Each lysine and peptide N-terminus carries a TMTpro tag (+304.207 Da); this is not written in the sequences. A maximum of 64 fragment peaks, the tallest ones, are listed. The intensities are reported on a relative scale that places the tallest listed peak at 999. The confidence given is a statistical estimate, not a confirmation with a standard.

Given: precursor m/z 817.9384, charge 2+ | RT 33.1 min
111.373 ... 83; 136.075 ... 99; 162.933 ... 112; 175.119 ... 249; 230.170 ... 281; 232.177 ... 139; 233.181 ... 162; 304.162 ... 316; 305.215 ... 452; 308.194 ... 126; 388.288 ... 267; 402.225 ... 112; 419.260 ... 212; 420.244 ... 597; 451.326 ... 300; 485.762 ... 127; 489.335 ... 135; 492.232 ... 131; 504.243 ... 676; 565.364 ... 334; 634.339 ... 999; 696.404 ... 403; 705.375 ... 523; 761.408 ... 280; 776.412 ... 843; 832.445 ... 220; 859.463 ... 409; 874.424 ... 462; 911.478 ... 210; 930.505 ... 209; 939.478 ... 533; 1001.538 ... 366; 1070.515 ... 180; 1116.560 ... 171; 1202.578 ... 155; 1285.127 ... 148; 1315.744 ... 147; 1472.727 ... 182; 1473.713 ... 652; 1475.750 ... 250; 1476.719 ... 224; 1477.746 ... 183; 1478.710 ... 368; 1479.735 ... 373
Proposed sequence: DVDAAYMNK 99%
Mods: only the fixed ones | Theoretical neutral mass: 1633.8631 Da | Share of listed intensity explained: 49% | Bond coverage: 8 of 8 | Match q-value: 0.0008 | Order taken from the database: none
Fragment assignments: 136.075 imm. Y, 305.215 cleaved tag, 420.244 b1, 451.326 y1, 565.364 y2, 634.339 b3, 696.404 y3, 705.375 b4, 776.412 b5, 859.463 y4, 911.478 a6, 930.505 y5, 939.478 b6, 1001.538 y6, 1070.515 b7, 1116.560 y7

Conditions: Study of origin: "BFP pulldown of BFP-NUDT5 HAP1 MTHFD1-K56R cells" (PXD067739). Derived from Homo sapiens. BFP immunoprecipitation, FASP digestion, TMT labelling, pooling, high-pH fractionation into six fractions; nanoLC C18 30 min gradient on Orbitrap Fusion Lumos, DDA with HCD MS2 and a targeted inclusion list. Conditions of this sample: strain: HAP1; material: cells; genotype: MTHFD1 K56R; extract: BFP pulldown. The sample was digested using trypsin. Fragmentation: HCD; instrument: Orbitrap Fusion Lumos.